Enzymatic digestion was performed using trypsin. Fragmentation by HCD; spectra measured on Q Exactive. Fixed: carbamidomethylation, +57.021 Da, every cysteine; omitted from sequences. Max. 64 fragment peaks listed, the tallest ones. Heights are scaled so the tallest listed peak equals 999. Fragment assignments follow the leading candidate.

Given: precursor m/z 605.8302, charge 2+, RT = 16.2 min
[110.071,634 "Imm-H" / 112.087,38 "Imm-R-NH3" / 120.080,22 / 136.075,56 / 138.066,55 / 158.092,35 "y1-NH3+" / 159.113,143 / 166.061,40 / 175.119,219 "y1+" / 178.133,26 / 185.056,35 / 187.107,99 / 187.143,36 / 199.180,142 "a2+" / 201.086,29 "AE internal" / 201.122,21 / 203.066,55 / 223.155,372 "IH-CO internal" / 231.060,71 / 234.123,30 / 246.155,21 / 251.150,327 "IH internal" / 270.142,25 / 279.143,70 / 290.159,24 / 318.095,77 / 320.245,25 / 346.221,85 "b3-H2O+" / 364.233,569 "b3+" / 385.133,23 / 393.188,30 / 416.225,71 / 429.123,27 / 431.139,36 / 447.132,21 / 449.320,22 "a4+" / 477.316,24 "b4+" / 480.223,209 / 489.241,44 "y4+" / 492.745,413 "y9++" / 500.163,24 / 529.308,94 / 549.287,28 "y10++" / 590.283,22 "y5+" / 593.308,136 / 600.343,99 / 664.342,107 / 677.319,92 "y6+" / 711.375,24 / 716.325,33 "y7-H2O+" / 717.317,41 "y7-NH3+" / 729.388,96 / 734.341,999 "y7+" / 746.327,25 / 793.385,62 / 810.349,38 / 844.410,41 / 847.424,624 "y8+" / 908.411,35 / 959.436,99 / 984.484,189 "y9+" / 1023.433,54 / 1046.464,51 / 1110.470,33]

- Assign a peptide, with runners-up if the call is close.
  * IIHIGSTNAER, secure

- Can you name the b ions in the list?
  b3 and b4.